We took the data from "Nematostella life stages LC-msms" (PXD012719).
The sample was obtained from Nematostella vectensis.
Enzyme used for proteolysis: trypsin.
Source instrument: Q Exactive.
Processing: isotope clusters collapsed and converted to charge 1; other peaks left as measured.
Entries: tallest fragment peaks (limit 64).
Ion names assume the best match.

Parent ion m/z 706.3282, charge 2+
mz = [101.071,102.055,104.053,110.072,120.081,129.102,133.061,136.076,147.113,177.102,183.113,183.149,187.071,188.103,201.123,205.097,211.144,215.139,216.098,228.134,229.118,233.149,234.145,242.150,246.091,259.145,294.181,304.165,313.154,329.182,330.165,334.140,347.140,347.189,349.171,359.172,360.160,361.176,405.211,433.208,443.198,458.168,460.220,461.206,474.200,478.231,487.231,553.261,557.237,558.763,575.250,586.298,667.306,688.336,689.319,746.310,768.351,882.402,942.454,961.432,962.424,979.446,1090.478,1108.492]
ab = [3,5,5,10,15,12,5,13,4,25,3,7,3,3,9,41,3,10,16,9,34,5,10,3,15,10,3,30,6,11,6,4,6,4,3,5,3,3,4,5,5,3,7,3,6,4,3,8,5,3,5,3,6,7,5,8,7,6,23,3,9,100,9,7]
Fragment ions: 102.055 imm E, 120.081 imm F, 129.102 y1-H2O, 147.113 y1, 177.102 a2, 188.103 int. NT-CO, 201.123 int. VE-CO, 205.097 b2, 216.098 int. NT, 229.118 int. VE, 234.145 y2, 304.165 b3, 349.171 y3, 405.211 a4, 433.208 b4, 478.231 y4-H2O, 553.261 y5, 667.306 y6, 768.351 y7, 882.402 y8, 961.432 y9-H2O, 962.424 y9-NH3, 979.446 y9, 1090.478 y10-H2O, 1108.492 y10
Matches:
  GFVEPNTNGFDSK, probability 0.99
Mods: none | Elemental formula: C62H90N16O22 | Calculated monoisotopic mass: 1410.6416 Da | Explained intensity: 61% | Cleavages seen: 10 of 12 | Source protein: Cystathionine beta-synthase (NEMVEDRAFT_v1g204029, A7RYI9) | Location: 377-389